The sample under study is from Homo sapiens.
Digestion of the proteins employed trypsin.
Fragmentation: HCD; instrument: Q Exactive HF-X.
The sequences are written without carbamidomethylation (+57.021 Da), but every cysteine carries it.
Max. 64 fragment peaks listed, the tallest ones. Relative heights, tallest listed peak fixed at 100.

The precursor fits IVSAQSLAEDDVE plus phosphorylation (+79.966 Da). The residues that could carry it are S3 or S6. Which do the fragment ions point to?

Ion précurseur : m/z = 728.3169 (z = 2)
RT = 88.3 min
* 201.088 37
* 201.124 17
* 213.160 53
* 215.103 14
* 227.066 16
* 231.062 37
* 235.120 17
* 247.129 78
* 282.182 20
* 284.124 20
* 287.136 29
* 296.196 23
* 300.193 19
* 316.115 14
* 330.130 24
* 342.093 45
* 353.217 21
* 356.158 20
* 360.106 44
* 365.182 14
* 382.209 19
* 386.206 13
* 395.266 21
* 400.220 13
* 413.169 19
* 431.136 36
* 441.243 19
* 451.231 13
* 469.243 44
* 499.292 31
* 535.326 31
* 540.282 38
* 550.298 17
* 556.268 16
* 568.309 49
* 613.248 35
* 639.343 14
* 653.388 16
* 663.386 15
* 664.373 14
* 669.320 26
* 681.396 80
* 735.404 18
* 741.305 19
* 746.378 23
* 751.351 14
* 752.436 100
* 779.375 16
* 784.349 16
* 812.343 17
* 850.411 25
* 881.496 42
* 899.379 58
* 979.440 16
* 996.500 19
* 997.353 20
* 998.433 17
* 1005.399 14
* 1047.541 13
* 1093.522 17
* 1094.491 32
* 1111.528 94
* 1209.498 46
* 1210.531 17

Checked against b3 at 300.193 and b5 at 499.292: S6 fits, no fit for S3. site: S6 | peptide: IVSAQS(ph)LAEDDVE.

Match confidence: 98%
Peak assignments: {"213.160": "b2", "247.129": "y2", "282.182": "b3-H2O", "287.136": "int(SAQ)", "300.193": "b3", "316.115": "int(AED)", "330.130": "int(DDV)", "342.093": "int(EDD-H2O)", "353.217": "b4-H2O", "360.106": "int(EDD)", "386.206": "int(VSAQ)", "499.292": "b5", "568.309": "b6-H3PO4", "681.396": "b7-H3PO4", "752.436": "b8-H3PO4", "779.375": "b7", "850.411": "b8", "979.440": "b9", "996.500": "b10-H3PO4", "1094.491": "b10", "1111.528": "b11-H3PO4", "1209.498": "b11"}